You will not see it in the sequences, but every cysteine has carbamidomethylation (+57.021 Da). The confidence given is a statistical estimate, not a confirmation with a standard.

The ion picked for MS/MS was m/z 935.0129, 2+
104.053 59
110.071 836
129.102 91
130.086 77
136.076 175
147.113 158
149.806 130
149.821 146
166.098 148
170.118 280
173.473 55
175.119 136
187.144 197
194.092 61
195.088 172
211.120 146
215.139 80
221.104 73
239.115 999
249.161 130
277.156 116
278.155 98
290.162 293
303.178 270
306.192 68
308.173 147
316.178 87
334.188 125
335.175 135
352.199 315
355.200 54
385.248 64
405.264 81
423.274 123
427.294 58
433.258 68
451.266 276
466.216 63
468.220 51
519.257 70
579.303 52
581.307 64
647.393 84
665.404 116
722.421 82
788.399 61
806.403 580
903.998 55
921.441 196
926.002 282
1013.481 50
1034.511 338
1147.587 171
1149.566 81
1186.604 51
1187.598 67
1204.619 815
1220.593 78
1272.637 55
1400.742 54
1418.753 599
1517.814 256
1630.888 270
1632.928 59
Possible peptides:
1. HTLVK(+86.04)GIIDSTVSEQR [0.90]
Modified residues: hydroxyisobutyrylation on K5
Chemical formula: C80H137N23O28
Bonds covered: 10 of 15
Neutral mass: 1868.011 Da
Residues whose order the peaks leave open: H1-T2, I8-D9, S10-V12, S13-E14
Peak identities: 110.07 is Imm-H, 175.12 is y1, 187.14 is int TL-CO, 211.12 is a2, 215.14 is int TL, 221.10 is b2-H2O, 239.12 is b2, 303.18 is y2, 334.19 is b3-H2O, 352.20 is b3, 385.25 is int K(+86.04)GI, 423.27 is a4, 427.29 is int LVK(+86.04), 433.26 is b4-H2O, 451.27 is b4, 519.26 is y4, 647.39 is b5-H2O, 665.40 is b5, 722.42 is b6, 788.40 is y7-H2O, 806.40 is y7, 926.00 is precursor-H2O 2+, 1034.51 is y9, 1147.59 is y10, 1186.60 is y11-H2O, 1187.60 is y11-NH3, 1204.62 is y11, 1400.74 is y12-H2O, 1418.75 is y12, 1517.81 is y13, 1630.89 is y14

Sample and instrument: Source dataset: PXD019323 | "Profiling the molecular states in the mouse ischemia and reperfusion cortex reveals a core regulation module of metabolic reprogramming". The sample was taken from Mus musculus. enzyme=trypsin. Note that the data were acquired on Q Exactive Plus with HCD fragmentation.